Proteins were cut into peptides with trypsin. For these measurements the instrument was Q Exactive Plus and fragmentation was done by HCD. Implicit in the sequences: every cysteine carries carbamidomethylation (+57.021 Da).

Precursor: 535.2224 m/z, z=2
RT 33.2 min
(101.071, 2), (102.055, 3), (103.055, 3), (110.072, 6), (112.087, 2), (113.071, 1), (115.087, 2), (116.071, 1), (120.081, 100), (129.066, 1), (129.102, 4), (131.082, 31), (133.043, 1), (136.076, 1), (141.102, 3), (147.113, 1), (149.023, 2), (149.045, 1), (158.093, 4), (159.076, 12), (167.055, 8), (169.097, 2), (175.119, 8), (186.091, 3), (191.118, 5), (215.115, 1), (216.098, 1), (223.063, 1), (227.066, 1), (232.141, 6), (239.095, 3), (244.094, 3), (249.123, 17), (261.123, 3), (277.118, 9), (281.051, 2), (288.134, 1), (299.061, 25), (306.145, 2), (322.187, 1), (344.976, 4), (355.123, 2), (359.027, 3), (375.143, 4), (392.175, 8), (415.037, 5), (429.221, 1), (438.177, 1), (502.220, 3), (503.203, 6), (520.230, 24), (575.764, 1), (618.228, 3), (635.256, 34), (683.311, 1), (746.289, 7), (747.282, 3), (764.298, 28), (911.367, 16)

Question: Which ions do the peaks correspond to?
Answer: y1 175.12, y2 232.14, y3 392.18, y4 520.23, y5 635.26, y6 764.30, y7 911.37, b2 159.08, b3 306.15, y1-NH3 158.09, y2-NH3 215.12, y3-NH3 375.14, y4-H2O 502.22, y4-NH3 503.20, y5-NH3 618.23, y6-H2O 746.29, b3-H2O 288.13, a2 131.08, internal DQ-CO 216.10, internal DQ 244.09, internal FE-CO 249.12, internal FE 277.12, imm(Q) 101.07, imm(E) 102.06, imm(R-NH3) 112.09, imm(F) 120.08, imm(C(cam)) 133.04

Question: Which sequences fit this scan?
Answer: SAFEDQCGR
Reliability: confident
Other candidates: none in contention

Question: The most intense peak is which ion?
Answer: mz=120.081; ion=imm(F); description=the immonium ion of phenylalanine

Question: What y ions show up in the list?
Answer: y1, y2, y3, y4, y5, y6 and y7.